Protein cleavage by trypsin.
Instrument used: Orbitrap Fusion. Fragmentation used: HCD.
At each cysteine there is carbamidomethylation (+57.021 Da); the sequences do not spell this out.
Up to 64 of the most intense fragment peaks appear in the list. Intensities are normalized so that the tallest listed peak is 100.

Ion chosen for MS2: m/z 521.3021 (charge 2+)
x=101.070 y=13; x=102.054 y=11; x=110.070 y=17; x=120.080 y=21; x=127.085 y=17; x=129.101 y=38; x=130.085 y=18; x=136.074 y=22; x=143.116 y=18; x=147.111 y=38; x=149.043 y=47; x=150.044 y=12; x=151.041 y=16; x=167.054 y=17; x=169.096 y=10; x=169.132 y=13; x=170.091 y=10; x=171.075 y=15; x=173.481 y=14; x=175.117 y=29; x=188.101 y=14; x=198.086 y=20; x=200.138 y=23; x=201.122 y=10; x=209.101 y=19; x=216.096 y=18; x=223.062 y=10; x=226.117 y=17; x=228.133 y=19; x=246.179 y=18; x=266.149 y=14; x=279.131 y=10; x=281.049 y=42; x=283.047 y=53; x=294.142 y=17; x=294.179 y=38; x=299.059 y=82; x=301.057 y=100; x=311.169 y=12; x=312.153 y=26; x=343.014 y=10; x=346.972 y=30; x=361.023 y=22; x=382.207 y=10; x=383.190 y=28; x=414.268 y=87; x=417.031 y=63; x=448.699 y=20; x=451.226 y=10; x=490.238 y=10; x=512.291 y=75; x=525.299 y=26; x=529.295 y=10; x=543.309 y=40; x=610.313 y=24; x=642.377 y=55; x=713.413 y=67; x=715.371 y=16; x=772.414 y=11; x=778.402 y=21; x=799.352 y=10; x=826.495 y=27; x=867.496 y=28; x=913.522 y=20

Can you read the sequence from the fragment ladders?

Charge 2+ and m/z 521.3021 put the neutral mass of the precursor at 1040.590 Da.

y ions in order from the C-terminus, measured from water plus a proton (19.018):
y1 147.111: +128.093 = K
y2 246.179: +99.068 = V
y4 414.268: +168.089 = a gap that could be A + P
y5 543.309: +129.041 = E
y6 642.377: +99.068 = V
y7 713.413: +71.036 = A
y8 826.495: +113.082 = L/I
y9 913.522: +87.027 = S
The last y ion falls 128.07 short of MH+, which corresponds to Q

These steps get as far as QSLAVE<gap 168.089>VK, leaving the gaps open. L = Leu or Ile.

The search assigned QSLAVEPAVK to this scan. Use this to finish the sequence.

PA accounts for the 168.089 gap (calc. 168.090).
Total: 1040.587 Da calculated, 1040.590 Da from the precursor.

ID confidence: very strong, 99%
Assignments:
a1: 101.07
imm(E): 102.05
y1-H2O: 129.10
y1-NH3: 130.09
y1: 147.11
a2: 188.10
b2-H2O: 198.09
b2: 216.10
y2: 246.18
b3-H2O: 311.17
b3-NH3: 312.15
b4-H2O: 382.21
b4-NH3: 383.19
y4: 414.27
p-H2O 2+: 512.29
y5-H2O: 525.30
y5: 543.31
b6-H2O: 610.31
y6: 642.38
y7: 713.41
b8-H2O: 778.40
y8: 826.50
y9: 913.52